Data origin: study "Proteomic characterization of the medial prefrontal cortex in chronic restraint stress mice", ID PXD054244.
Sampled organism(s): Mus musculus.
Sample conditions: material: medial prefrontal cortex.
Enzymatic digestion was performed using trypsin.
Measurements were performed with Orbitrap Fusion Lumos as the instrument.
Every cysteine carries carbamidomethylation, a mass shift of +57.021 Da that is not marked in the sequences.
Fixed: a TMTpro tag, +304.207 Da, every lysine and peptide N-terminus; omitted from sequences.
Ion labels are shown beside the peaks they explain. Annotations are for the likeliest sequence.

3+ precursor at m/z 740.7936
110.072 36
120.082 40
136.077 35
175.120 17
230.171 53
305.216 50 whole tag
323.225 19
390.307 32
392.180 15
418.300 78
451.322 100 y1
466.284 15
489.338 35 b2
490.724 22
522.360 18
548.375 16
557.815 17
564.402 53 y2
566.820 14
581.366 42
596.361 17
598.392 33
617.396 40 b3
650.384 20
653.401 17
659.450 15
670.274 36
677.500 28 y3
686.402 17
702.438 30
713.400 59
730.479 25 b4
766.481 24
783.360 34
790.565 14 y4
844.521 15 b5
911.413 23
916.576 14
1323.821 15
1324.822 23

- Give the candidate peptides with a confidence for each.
  AIQLNSNSVQALLLK, 0.98

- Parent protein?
  Anaphase-promoting complex subunit 7 (Anapc7, Q9WVM3), residues 331 to 345.

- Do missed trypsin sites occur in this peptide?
  The peptide contains none.